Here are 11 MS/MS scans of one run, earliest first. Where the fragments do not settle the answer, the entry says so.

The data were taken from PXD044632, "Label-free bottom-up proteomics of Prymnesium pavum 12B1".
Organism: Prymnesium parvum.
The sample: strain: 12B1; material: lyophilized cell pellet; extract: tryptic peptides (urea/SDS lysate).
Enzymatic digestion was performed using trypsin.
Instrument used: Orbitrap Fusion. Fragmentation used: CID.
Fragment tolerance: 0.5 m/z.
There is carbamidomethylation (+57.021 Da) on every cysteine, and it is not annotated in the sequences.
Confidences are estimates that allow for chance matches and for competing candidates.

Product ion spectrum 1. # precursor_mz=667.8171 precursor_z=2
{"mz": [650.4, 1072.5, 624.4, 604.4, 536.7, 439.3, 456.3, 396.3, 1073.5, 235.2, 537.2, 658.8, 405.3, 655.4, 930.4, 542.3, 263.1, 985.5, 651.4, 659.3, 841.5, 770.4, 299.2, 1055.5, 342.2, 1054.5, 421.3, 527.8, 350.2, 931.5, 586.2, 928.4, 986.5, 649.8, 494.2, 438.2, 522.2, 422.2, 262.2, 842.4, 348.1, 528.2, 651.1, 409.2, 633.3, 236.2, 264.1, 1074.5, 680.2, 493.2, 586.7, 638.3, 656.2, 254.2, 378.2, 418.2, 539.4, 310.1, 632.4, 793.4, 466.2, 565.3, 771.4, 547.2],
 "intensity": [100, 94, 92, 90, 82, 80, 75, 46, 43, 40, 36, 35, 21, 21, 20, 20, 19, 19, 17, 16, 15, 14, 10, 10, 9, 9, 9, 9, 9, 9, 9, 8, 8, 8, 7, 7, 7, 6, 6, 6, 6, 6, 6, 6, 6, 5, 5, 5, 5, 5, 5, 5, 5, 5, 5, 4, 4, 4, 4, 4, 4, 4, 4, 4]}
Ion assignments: 235.2 (a_2+), 263.1 (b_2+), 348.1 (y_3+), 350.2 (b_3+), 405.3 (y_4+), 421.3 (y_8++), 466.2 (a_5+), 494.2 (b_5+), 527.8 (y_11-H2O++), 536.7 (y_11++), 542.3 (y_5+), 547.2 (b_6-H2O+), 565.3 (b_6+), 638.3 (y_6-NH3+), 655.4 (y_6+), 658.8 (parent-H2O++), 680.2 (b_7+), 770.4 (y_7+), 771.4 (y_7+ isotope), 793.4 (b_8+), 841.5 (y_8+), 842.4 (y_8+ isotope), 928.4 (y_9+), 930.4 (b_9+), 931.5 (b_9+ isotope), 985.5 (y_10+), 986.5 (y_10+ isotope), 1054.5 (y_11-H2O+), 1055.5 (y_11-NH3+), 1072.5 (y_11+), 1073.5 (y_11+ isotope), 1074.5 (b_11+)
Peptide: YVSGSADLHGSNK - confident
Formula: C56H87N17O21 | Backbone bonds with an ion: 10 of 12 | Organism: Prymnesium parvum

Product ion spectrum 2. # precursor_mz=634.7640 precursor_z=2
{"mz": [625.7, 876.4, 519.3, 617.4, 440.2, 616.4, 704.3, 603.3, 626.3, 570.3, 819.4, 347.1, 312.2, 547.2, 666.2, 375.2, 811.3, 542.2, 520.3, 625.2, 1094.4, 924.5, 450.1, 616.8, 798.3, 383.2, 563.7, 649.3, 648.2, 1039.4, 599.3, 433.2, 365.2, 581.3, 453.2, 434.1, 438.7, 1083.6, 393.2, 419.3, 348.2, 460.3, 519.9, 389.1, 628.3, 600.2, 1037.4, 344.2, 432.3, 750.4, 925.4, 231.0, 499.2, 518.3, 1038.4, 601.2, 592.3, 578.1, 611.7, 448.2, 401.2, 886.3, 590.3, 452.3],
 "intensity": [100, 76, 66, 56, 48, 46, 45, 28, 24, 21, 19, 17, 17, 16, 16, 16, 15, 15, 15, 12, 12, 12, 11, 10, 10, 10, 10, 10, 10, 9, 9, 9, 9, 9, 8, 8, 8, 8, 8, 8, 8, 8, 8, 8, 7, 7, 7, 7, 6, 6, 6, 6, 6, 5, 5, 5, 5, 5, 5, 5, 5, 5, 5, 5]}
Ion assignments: 312.2 (y_2+), 365.2 (a_3+), 375.2 (b_3-H2O+), 383.2 (y_3+), 393.2 (b_3+), 401.2 (y_7-H2O++), 432.3 (b_4-H2O+), 433.2 (b_4-NH3+), 438.7 (y_8++), 440.2 (y_4+), 450.1 (b_4+), 547.2 (b_5-H2O+), 563.7 (y_10++), 603.3 (y_5+), 625.7 (parent-H2O++), 648.2 (b_6-H2O+), 649.3 (b_6-NH3+), 666.2 (b_6+), 704.3 (y_6+), 811.3 (b_7-H2O+), 819.4 (y_7+), 876.4 (y_8+), 886.3 (b_8+), 1039.4 (y_9+), 1094.4 (b_10+)
Peptide: [Formyl]-NSYGDTYGAHR - probable
Formula: C53H73N17O20 | Backbone bonds with an ion: 10 of 10

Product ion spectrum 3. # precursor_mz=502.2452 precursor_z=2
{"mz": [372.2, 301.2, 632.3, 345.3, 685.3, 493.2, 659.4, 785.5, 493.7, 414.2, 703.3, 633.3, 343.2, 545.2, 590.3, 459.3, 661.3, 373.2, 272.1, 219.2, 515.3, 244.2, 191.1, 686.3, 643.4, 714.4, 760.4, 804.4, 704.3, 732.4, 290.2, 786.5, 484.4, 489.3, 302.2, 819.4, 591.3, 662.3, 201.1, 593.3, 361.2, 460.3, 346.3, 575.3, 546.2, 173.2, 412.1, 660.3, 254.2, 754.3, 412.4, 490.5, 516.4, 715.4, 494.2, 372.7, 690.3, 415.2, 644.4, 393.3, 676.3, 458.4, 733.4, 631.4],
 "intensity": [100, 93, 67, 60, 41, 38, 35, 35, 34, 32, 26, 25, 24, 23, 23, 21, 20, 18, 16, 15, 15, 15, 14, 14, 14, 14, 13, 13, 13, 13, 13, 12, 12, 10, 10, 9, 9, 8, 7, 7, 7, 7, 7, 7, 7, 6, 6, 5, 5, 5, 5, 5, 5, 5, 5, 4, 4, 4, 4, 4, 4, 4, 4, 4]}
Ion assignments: 173.2 (a_2+), 201.1 (b_2+), 244.2 (a_3+), 254.2 (b_3-H2O+), 272.1 (b_3+), 301.2 (y_3+), 343.2 (b_4+), 372.2 (y_4+), 414.2 (b_5+), 415.2 (b_5+ isotope), 459.3 (y_5+), 460.3 (y_5+ isotope), 493.2 (parent-H2O++), 545.2 (b_6+), 546.2 (b_6+ isotope), 590.3 (y_6+), 591.3 (y_6+ isotope), 632.3 (b_7+), 633.3 (b_7+ isotope), 661.3 (y_7+), 662.3 (y_7+ isotope), 685.3 (b_8-H2O+), 686.3 (b_8-H2O+ isotope), 703.3 (b_8+), 704.3 (b_8+ isotope), 732.4 (y_8+), 733.4 (y_8+ isotope)
Peptide: [Formyl]-ATAAAMSAPGK - probable
Formula: C41H70N12O15S | Backbone bonds with an ion: 7 of 10 | Organism: Prymnesium parvum

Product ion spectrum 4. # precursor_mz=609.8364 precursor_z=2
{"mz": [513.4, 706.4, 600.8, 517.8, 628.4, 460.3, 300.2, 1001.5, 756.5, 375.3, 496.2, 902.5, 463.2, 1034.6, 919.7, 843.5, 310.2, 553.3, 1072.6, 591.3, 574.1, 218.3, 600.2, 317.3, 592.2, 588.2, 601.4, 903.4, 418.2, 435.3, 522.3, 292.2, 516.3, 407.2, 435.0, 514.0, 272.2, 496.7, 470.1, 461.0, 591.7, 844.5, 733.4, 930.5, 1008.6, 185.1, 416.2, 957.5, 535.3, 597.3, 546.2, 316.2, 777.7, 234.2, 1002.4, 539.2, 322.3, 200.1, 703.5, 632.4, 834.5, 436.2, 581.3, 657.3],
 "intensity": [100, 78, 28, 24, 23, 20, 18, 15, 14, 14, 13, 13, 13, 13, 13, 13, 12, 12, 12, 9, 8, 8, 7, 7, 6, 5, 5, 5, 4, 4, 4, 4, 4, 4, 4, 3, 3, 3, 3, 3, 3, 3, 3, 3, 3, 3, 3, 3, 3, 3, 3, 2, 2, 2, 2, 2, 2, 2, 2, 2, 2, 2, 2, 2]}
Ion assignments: 185.1 (b_2+), 200.1 (y_2-H2O+), 218.3 (y_2+), 272.2 (a_3+), 300.2 (b_3+), 317.3 (y_3+), 416.2 (y_4+), 435.3 (a_4+), 460.3 (y_8++), 463.2 (b_4+), 496.2 (y_5-NH3+), 513.4 (y_5+), 517.8 (y_9++), 591.3 (b_5+), 600.8 (parent-H2O++), 628.4 (y_6+), 706.4 (b_6+), 756.5 (y_7+), 902.5 (b_8+), 903.4 (b_8+ isotope), 919.7 (y_8+), 1001.5 (b_9+), 1002.4 (b_9+ isotope), 1034.6 (y_9+), 1072.6 (b_10+)
Peptide: ALDYKDPVVAK - confident
Formula: C56H91N13O17 | Backbone bonds with an ion: 9 of 10 | Organism: Prymnesium parvum

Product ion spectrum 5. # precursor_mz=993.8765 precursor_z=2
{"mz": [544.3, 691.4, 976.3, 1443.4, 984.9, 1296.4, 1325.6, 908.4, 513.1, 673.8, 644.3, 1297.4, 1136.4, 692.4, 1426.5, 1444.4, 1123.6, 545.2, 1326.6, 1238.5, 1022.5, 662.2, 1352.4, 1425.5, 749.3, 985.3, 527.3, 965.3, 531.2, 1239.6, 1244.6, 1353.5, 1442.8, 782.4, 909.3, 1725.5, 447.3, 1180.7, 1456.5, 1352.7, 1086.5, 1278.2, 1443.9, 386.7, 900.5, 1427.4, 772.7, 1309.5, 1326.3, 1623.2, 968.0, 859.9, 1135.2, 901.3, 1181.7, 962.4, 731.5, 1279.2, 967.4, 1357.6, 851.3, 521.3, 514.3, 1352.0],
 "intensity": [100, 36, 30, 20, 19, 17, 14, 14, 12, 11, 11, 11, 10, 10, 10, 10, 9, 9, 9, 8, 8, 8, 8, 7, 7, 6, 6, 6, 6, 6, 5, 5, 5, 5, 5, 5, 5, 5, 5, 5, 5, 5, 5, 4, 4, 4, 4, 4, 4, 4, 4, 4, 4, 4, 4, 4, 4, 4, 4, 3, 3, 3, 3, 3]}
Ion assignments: 447.3 (y_4+), 513.1 (b_5-H2O+), 527.3 (y_5-NH3+), 531.2 (b_5+), 544.3 (y_5+), 545.2 (y_5+ isotope), 644.3 (b_6-H2O+), 662.2 (b_6+), 691.4 (y_6+), 692.4 (y_6+ isotope), 749.3 (b_7+), 851.3 (y_7+), 908.4 (y_8+), 909.3 (y_8+ isotope), 965.3 (b_9+), 984.9 (parent-H2O++), 1022.5 (y_9+), 1123.6 (y_10+), 1136.4 (b_11+), 1238.5 (y_11+), 1239.6 (y_11+ isotope), 1296.4 (b_12+), 1297.4 (b_12+ isotope), 1325.6 (y_12+), 1425.5 (b_13-H2O+), 1426.5 (b_13-NH3+), 1427.4 (b_13-NH3+ isotope), 1443.4 (b_13+), 1456.5 (y_13+), 1725.5 (b_16+)
Peptide: [Formyl]-NDEGSMSDTNGCFPGQSR - probable
Formula: C76H115N25O34S2 | Backbone bonds with an ion: 11 of 17 | Organism: Prymnesium parvum

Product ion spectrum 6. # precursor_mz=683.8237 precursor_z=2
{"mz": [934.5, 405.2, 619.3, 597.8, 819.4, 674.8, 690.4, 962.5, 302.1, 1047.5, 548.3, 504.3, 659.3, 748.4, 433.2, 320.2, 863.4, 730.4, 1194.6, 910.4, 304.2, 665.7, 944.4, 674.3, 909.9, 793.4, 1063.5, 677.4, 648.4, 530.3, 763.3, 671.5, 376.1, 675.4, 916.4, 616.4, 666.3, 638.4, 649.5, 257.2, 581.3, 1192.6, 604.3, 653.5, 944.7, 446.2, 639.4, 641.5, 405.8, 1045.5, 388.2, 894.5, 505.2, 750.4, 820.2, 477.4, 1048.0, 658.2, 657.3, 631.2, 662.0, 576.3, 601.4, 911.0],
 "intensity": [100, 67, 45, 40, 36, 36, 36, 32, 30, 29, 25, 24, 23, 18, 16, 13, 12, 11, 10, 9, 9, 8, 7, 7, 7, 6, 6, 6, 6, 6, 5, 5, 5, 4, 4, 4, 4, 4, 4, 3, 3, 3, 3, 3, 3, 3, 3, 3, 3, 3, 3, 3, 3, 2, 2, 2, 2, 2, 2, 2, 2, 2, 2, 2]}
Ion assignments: 302.1 (b_3-H2O+), 304.2 (y_2+), 320.2 (b_3+), 388.2 (y_3-NH3+), 405.2 (y_3+), 433.2 (b_4+), 504.3 (y_4+), 505.2 (y_4+ isotope), 530.3 (b_5-H2O+), 548.3 (b_5+), 597.8 (y_10++), 601.4 (y_5-H2O+), 619.3 (y_5+), 648.4 (y_11++), 659.3 (b_6-H2O+), 674.8 (parent-H2O++), 677.4 (b_6+), 690.4 (y_6+), 730.4 (b_7-H2O+), 748.4 (b_7+), 819.4 (y_7+), 863.4 (b_8+), 916.4 (y_8-H2O+), 934.5 (y_8+), 944.4 (b_9-H2O+), 962.5 (b_9+), 1045.5 (b_10-H2O+), 1047.5 (y_9+), 1063.5 (b_10+), 1192.6 (b_11+), 1194.6 (y_10+)
Peptide: ATFLDEADVTER - confident
Formula: C58H91N15O23 | Backbone bonds with an ion: 11 of 11 | Organism: Prymnesium parvum

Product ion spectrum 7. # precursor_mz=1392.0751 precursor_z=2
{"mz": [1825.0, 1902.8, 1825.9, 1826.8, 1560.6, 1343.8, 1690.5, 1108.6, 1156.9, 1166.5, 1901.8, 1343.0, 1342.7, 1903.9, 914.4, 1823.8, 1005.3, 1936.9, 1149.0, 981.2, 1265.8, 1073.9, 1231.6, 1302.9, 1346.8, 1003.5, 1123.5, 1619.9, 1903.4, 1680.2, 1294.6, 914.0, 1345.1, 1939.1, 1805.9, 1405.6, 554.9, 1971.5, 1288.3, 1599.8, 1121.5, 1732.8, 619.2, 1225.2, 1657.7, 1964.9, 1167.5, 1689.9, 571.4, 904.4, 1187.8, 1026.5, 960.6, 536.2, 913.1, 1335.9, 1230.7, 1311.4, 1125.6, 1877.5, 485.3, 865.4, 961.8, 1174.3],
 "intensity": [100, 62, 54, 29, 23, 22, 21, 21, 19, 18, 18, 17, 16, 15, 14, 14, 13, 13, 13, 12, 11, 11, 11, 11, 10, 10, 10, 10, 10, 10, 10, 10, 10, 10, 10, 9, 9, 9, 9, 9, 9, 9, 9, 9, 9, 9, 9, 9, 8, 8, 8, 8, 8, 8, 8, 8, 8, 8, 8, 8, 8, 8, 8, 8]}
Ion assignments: 485.3 (b_5-NH3+), 571.4 (b_6-H2O+ or y_5-H2O+), 960.6 (b_9-H2O+), 1560.6 (y_15+), 1689.9 (y_16+), 1877.5 (b_18-H2O+), 1901.8 (y_18+)
Peptide: SSNVNSYEPDEGDEDAADQAVEAVDR at M+1 - possible

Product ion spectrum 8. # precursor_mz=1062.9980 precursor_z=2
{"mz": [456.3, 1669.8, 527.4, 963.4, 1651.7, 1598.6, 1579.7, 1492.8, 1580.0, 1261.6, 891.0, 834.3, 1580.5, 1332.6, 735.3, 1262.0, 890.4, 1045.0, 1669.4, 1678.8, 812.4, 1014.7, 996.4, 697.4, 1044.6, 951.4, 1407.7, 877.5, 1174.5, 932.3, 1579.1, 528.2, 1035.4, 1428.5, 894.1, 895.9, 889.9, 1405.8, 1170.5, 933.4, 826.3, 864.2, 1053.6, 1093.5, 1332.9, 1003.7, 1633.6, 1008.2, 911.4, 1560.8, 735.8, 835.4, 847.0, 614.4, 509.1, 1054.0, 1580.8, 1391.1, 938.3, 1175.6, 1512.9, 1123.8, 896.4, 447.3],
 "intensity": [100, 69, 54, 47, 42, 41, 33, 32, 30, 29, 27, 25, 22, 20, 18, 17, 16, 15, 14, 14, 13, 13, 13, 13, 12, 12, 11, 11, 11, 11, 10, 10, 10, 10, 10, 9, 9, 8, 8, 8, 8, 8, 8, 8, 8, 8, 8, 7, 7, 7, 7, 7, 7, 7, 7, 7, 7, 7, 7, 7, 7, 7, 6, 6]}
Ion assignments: 447.3 (b_4+), 456.3 (y_4+), 527.4 (y_5+), 697.4 (y_7+), 812.4 (y_8+), 864.2 (b_8+), 889.9 (y_17++), 896.4 (y_9-NH3+), 951.4 (b_9+), 1003.7 (y_19-H2O++), 1014.7 (y_10+), 1054.0 (parent-H2O++), 1093.5 (b_10-H2O+), 1174.5 (y_11+), 1175.6 (y_11+ isotope), 1261.6 (y_12+), 1332.6 (y_13+), 1428.5 (b_13+), 1492.8 (y_14+), 1579.7 (y_15+), 1598.6 (b_15+), 1651.7 (b_16-H2O+), 1669.8 (b_16+), 1678.8 (y_16+)
Peptide: TMDVVSCASCTTN[Deamidated]GLAPLVK - confident
Formula: C87H149N23O32S3 | Backbone bonds with an ion: 12 of 19

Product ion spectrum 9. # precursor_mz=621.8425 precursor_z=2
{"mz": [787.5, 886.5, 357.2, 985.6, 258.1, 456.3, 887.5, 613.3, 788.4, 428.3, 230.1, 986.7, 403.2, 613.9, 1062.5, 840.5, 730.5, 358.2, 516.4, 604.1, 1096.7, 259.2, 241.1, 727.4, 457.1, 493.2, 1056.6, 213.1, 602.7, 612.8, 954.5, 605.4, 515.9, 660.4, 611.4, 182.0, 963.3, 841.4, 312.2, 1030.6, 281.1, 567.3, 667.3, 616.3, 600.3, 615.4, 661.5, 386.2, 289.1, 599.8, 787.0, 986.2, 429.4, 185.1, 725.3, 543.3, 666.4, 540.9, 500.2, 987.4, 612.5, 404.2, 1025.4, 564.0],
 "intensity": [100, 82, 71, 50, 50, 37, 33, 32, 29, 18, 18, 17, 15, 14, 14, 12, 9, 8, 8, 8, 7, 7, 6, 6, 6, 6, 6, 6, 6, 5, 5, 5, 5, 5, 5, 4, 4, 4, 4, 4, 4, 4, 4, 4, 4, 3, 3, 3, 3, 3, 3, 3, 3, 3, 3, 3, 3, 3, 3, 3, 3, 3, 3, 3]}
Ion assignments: 230.1 (a_2+), 258.1 (b_2+), 289.1 (y_3+), 357.2 (b_3+), 358.2 (b_3+ isotope), 386.2 (y_4-NH3+), 403.2 (y_4+), 404.2 (y_4+ isotope), 428.3 (a_4+), 456.3 (b_4+), 516.4 (y_5+), 613.3 (parent-H2O++), 615.4 (y_6+), 727.4 (b_7+), 730.5 (y_7+), 787.5 (y_8+), 788.4 (y_8+ isotope), 840.5 (b_8+), 841.4 (b_8+ isotope), 886.5 (y_9+), 887.5 (y_9+ isotope), 954.5 (b_9+), 985.6 (y_10+), 1056.6 (y_11+), 1096.7 (b_11+)
Peptide: WAVVGDVLNAAK - confident
Formula: C57H91N15O16 | Backbone bonds with an ion: 10 of 11 | Organism: Prymnesium parvum

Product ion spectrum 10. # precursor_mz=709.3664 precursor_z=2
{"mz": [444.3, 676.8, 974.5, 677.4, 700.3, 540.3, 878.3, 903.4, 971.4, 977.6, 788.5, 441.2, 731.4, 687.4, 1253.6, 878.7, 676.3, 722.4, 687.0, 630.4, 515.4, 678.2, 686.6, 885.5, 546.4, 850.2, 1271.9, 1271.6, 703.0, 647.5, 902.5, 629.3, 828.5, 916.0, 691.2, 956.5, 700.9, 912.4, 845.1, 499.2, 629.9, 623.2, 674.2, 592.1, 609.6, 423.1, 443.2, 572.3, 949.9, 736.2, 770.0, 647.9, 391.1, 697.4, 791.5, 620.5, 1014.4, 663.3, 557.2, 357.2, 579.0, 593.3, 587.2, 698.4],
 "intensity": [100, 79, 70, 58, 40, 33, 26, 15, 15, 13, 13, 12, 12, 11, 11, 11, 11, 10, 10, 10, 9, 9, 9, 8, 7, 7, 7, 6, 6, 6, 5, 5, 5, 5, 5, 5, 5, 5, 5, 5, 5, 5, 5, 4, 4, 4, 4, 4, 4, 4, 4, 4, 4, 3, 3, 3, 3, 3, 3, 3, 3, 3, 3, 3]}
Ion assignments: 441.2 (b_4+), 444.3 (y_4+), 515.4 (y_5+), 540.3 (b_5+), 630.4 (y_6+), 687.4 (b_6+), 700.3 (parent-H2O++), 731.4 (y_7+), 788.5 (b_7+), 878.3 (y_8+), 885.5 (b_8-H2O+), 903.4 (b_8+), 956.5 (b_9-H2O+), 974.5 (b_9+), 977.6 (y_9+), 1253.6 (b_12-H2O+), 1271.6 (b_12+)
Peptide: [Formyl]-LNGQVFTDAPTVK - probable
Formula: C63H100N16O21 | Backbone bonds with an ion: 7 of 12 | Organism: Prymnesium parvum

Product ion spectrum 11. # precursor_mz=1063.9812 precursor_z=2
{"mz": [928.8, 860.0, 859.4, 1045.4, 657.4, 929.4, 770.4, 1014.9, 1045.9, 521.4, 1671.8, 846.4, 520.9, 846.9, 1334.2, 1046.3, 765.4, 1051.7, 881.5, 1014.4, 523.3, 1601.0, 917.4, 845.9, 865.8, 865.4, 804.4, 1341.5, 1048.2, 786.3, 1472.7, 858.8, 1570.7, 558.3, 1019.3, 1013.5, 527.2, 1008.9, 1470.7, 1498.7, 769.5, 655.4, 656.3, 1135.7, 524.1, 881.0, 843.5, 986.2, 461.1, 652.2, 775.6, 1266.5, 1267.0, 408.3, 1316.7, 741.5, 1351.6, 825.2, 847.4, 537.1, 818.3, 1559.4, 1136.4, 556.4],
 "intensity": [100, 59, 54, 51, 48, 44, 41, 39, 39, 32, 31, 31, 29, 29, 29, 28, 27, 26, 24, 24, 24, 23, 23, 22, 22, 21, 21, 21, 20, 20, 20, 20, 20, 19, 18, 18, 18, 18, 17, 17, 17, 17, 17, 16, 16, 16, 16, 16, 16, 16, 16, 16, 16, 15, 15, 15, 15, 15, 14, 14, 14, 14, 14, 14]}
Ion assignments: 657.4 (b_7+), 825.2 (y_8+), 1135.7 (y_10+), 1601.0 (y_14+), 1671.8 (y_15+)
Peptide: NGIGIAMGNYYFTCATTGSK at M+1 - possible